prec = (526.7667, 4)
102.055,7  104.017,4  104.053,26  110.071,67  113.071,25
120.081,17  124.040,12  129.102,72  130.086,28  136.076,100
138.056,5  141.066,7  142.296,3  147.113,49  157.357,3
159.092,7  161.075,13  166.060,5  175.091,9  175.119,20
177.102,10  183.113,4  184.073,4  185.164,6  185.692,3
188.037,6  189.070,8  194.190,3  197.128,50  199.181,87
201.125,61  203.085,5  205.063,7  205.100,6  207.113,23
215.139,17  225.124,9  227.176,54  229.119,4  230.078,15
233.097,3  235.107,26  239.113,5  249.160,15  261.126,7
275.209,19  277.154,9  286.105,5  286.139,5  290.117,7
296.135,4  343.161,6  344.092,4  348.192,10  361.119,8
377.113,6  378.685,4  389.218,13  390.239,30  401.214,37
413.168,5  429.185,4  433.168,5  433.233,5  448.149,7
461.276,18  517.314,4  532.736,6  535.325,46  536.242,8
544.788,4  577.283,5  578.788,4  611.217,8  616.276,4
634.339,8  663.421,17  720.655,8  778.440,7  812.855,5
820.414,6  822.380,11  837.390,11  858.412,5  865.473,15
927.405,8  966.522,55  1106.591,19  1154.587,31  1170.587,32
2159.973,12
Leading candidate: ILYAM[Oxidation]NDLGMTSDKPYKK
Reliability: high
Mods: oxidation on M5 | Error: -0.2 ppm | Share of listed intensity explained: 62% | From protein: DNA gyrase subunit A (gyrA, P05653) | Residues: 49-66 | Protein's organism: Bacillus subtilis
Annotation: 104.053: imm M, 129.102: y1-H2O, 130.086: y1-NH3, 136.076: imm Y, 147.113: y1, 161.075: GM-CO internal, 189.070: GM internal, 199.181: a2, 201.125: DL-CO internal, 205.100: MT-CO internal, 207.113: YA-CO internal, 227.176: b2, 229.119: DL internal, 230.078: ND internal, 233.097: MT internal, 235.107: YA internal, 249.160: LY-CO internal, 275.209: y2, 277.154: LY internal, 286.139: DLG internal, 290.117: GMT internal, 343.161: NDL internal, 348.192: LYA internal, 377.113: M[Oxidation]ND internal, 389.218: KPY internal, 390.239: b3, 448.149: AM[Oxidation]ND internal, 461.276: b4, 517.314: y4-H2O, 535.325: y4, 634.339: y11^2, 663.421: y5, 778.440: y6, 837.390: b7, 865.473: y7, 966.522: y8, 1154.587: y10

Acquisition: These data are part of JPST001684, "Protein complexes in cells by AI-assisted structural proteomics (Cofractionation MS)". Sample organism: Bacillus subtilis subsp. subtilis str. 168. Experimental condition: strain: 168. The digest was prepared with trypsin. Tandem mass spectra were obtained on Q Exactive.